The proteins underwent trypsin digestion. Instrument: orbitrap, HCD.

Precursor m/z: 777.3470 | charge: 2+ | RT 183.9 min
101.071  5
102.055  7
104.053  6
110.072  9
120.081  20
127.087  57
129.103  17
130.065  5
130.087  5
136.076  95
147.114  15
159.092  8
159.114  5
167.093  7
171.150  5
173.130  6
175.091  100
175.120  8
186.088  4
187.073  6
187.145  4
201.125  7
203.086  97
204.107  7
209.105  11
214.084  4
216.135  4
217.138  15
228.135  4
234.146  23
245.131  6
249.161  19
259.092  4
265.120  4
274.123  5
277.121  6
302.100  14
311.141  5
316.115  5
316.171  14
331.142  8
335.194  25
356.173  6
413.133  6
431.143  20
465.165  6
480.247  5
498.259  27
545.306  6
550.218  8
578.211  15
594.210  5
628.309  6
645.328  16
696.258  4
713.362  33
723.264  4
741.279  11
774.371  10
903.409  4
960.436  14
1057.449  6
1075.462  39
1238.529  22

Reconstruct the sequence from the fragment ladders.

The precursor is at m/z 777.3470, its charge is 2+, and its neutral mass is 1552.679 Da.

y ions: C-terminus first, starting mass water plus a proton (19.018):
y1 147.114: +128.096 = K
y2 234.146: +87.032 = S
y3 335.194: +101.048 = T
y4 498.259: +163.065 = Y
y5 645.328: +147.069 = F
y6 774.371: +129.043 = E
y7 903.409: +129.038 = E
y8 960.436: +57.027 = G
y9 1075.462: +115.026 = a gap consistent with D
y10 1238.529: +163.067 = Y
Gap from the last y ion to MH+: 315.16 = residues not identified by this step

The b series is read from the N-terminus and starts from a proton (1.007):
b2 203.086: +202.079 = a gap, perhaps A + M, or C + V, or D + S, or T + T
b3 316.171: +113.085 = L/I

The steps fix {202.079}LY{115.026}GEEFYTSK, where a mass stands for residues that they leave open. Any L could be I.

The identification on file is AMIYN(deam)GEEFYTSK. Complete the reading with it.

202.079 Da is AM, whose residues add up to 202.078.
115.026 Da is N(deam), whose residues add up to 115.027.
Calculated mass 1552.676 Da; observed 1552.679 Da.

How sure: almost certain
Marked peaks:
| m/z | ion |
|---|---|
| 102.055 | Imm-E |
| 104.053 | Imm-M |
| 120.081 | Imm-F |
| 129.103 | y1-H2O |
| 130.087 | y1-NH3 |
| 136.076 | Imm-Y |
| 147.114 | y1 |
| 175.091 | a2 |
| 187.073 | GE internal |
| 203.086 | b2 |
| 216.135 | y2-H2O |
| 217.138 | MI-CO internal |
| 234.146 | y2 |
| 245.131 | MI internal |
| 259.092 | EE internal |
| 265.120 | YT internal |
| 277.121 | EF internal |
| 302.100 | N(deam)GE internal |
| 311.141 | FY internal |
| 316.115 | GEE internal |
| 316.171 | b3 |
| 335.194 | y3 |
| 431.143 | N(deam)GEE internal |
| 465.165 | YN(deam)GE internal |
| 480.247 | y4-H2O |
| 498.259 | y4 |
| 645.328 | y5 |
| 774.371 | y6 |
| 903.409 | y7 |
| 960.436 | y8 |
| 1057.449 | y9-H2O |
| 1075.462 | y9 |
| 1238.529 | y10 |